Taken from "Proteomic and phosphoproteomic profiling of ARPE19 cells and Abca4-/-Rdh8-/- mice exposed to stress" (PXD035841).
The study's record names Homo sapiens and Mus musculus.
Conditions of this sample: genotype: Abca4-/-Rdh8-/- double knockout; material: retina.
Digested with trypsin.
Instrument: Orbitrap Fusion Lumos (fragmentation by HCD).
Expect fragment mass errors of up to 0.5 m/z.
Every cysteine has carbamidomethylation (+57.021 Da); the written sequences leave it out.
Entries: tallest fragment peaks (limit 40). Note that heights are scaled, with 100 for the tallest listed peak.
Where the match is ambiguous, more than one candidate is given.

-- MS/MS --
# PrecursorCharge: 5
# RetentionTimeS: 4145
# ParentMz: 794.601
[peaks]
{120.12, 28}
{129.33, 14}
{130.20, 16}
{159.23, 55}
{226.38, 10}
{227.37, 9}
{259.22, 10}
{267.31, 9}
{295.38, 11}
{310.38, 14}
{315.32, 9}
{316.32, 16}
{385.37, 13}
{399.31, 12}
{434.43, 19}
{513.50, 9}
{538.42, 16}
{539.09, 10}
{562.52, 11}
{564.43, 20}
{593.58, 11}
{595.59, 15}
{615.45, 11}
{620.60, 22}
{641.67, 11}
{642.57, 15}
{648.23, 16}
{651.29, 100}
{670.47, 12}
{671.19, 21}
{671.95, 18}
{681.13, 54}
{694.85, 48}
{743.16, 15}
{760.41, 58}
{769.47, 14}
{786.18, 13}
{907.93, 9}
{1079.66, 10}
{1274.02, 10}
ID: KVQHAPPEMGPQPSAEASWQFFMSDKPLNLSVSLSK (prob. 90%)
Modified residues: none | Share of listed intensity explained: 56% | Backbone bonds with an ion: 10 of 35 | Protein: S-arrestin (Sag, P20443) | Residues: 177-212 | Measured neutral mass: 3967.969 Da | Stretches of unproven order: K1-A5, P6-G10, P11-S14, A15-S18, W19-F22, S24-D25, K26-L30, S33-K36
Ions assigned:
ion	m/z
F immonium	120.12
y1-H2O	129.33
y1-NH3	130.20
W immonium	159.23
y5(2+)	267.31
y4	434.43
b10(2+)	538.42
b5	564.43
y11(2+)	593.58
b18(3+)	615.45
y6	620.60
b12(2+) or y12(2+)	651.29
y13(2+)	694.85
b14(2+)	743.16
y14(2+)	760.41